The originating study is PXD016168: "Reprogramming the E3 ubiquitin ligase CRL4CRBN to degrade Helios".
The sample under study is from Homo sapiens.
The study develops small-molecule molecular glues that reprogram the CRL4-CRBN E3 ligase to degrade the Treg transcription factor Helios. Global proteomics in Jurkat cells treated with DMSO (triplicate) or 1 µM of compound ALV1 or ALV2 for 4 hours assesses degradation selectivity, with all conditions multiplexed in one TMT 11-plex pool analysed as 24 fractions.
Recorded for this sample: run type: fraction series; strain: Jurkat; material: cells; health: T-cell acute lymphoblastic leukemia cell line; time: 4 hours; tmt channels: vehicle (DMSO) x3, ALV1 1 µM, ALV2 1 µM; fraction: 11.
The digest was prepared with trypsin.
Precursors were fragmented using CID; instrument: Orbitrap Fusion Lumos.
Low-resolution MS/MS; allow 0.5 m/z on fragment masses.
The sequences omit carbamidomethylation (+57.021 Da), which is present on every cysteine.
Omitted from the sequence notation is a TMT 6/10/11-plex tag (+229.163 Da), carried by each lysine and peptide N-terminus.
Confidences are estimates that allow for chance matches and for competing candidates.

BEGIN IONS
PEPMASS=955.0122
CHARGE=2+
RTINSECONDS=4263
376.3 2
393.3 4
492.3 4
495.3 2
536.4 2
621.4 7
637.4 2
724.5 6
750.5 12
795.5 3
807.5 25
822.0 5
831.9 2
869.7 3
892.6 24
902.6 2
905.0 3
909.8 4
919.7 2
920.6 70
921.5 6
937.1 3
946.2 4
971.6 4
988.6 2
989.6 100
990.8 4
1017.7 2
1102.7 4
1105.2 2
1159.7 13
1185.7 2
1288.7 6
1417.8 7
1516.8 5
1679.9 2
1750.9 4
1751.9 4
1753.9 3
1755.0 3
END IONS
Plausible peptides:
* YVEEGLPPASTCK - high
Modified residues: only the fixed ones | Molecular formula: C79[13C]8H139N17[15N]2O26S | Calculated monoisotopic mass: 1908.0068 Da | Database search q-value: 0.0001 | Order not shown by the fragments: none
Labelled peaks:
y1 376.3
y2 536.4
y3 637.4
y4 724.5
y5 795.5
y6 892.6
y7 989.6
y8 1102.7
y9 1159.7
y10 1288.7
y11 1417.8
y12 1516.8
b1 393.3
b2 492.3
b3 621.4
b4 750.5
b5 807.5
b6 920.6
b7 1017.7
b9 1185.7
y7-H2O 971.6
b6-H2O 902.6
p-H2O^2+ 946.2
b6 M+1 921.5
y7 M+1 990.8